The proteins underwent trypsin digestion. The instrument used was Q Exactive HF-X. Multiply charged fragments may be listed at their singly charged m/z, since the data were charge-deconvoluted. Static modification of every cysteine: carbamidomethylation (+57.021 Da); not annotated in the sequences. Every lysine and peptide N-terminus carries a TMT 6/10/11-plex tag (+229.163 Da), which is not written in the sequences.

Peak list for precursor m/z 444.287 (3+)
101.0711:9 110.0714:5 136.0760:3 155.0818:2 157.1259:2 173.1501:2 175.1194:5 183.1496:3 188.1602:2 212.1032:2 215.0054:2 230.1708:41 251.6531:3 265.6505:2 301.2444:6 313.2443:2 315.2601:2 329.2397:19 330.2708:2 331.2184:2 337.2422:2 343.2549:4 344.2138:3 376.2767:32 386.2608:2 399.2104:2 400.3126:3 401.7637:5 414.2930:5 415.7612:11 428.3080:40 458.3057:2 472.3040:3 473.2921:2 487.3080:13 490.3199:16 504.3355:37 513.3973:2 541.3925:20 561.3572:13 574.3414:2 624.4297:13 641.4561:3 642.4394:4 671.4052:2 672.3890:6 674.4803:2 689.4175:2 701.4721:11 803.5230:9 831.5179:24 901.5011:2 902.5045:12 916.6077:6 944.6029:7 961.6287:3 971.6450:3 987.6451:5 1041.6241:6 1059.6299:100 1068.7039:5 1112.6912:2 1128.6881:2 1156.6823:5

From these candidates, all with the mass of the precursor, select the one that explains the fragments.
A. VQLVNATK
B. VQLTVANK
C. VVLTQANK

Answer: C

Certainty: high
Peak identities: 376.2767 = y1+; 490.3199 = y2+; 561.3572 = y3+; 689.4175 = y4+; 329.2397 = b1+; 428.3080 = b2+; 541.3925 = b3+; 642.4394 = b4+; 473.2921 = y2-NH3+; 671.4052 = y4-H2O+; 672.3890 = y4-NH3+; 624.4297 = b4-H2O+; 301.2444 = a1+; 400.3126 = a2+; 513.3973 = a3+; 101.0711 = immonium Q; 230.1708 = whole tag